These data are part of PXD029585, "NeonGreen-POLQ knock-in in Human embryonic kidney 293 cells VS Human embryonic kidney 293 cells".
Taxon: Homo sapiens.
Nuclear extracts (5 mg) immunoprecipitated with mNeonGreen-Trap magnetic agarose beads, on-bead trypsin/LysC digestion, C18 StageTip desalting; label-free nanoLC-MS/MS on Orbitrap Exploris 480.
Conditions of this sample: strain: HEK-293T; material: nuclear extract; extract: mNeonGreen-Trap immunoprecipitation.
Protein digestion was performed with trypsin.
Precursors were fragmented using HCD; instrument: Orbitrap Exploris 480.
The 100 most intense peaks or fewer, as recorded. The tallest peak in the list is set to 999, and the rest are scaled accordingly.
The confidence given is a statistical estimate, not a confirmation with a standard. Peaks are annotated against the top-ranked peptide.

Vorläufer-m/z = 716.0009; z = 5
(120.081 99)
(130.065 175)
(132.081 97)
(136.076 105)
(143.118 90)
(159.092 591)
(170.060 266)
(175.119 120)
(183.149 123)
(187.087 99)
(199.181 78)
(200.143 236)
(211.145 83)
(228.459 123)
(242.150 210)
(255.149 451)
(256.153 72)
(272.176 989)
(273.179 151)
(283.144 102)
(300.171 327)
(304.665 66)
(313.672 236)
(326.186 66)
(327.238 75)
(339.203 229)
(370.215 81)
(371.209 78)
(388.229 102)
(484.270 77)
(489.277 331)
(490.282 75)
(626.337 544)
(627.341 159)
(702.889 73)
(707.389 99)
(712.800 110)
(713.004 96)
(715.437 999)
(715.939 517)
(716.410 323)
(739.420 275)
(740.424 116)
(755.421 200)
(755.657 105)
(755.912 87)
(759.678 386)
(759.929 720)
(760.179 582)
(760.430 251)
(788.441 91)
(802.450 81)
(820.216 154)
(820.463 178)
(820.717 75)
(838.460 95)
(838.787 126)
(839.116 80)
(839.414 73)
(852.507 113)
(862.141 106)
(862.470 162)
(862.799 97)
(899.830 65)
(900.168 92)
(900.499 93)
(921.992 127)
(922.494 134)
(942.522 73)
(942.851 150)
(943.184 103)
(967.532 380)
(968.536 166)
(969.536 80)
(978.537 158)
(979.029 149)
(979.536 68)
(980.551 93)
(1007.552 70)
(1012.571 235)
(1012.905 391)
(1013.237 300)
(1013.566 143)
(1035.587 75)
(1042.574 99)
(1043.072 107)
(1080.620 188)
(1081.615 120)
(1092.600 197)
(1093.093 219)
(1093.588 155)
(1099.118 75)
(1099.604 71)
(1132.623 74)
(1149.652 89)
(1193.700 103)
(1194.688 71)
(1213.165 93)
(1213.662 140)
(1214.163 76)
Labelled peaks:
m/z 175.119: y1 +R
m/z 388.229: y4 +AAA
m/z 489.277: y5 +T
m/z 626.337: y6 +H
m/z 313.672: y6(2+)
m/z 739.420: y7 +I
m/z 370.215: y7(2+)
m/z 852.507: y8 +I
m/z 967.532: y9 +D
m/z 484.270: y9(2+)
m/z 1080.620: y10 +I
m/z 1193.700: y11 +L
m/z 755.421: y14(2+) +STQ
m/z 838.460: y23(3+)
m/z 862.141: y24(3+) +A
m/z 899.830: y25(3+) +L
m/z 942.522: y26(3+) +Q
m/z 1012.571: y28(3+) +PL
m/z 300.171: b2 +WL
m/z 371.209: b3 +A
m/z 304.665: y6-H2O(2+)
m/z 702.889: y13-H2O(2+)
m/z 272.176: a2
m/z 183.149: int. LP-CO
m/z 211.145: int. LP
m/z 242.150: int. LQ
m/z 339.203: int. PLQ
m/z 159.092: Imm-W
m/z 273.179: a2 iso1
m/z 490.282: y5 iso1
m/z 627.341: y6 iso1
m/z 740.424: y7 iso1
m/z 862.470: y24(3+) iso1
m/z 862.799: y24(3+) iso2
m/z 900.168: y25(3+) iso1
m/z 900.499: y25(3+) iso2
m/z 942.851: y26(3+) iso1
m/z 943.184: y26(3+) iso2
m/z 968.536: y9 iso1
m/z 969.536: y9 iso2
m/z 1012.905: y28(3+) iso1
m/z 1013.237: y28(3+) iso2
m/z 1013.566: y28(3+) iso3
m/z 1081.615: y10 iso1
Best hit: WLAGLPLQLAHLGSRNPELSTQLIDIIHTAAAR (high, 99%)
Matched intensity: 47% | Protein: Testis-expressed protein 10 (TEX10, Q9NXF1) | Location: 551-583 | Species: Homo sapiens | Measured neutral mass: 3574.968 Da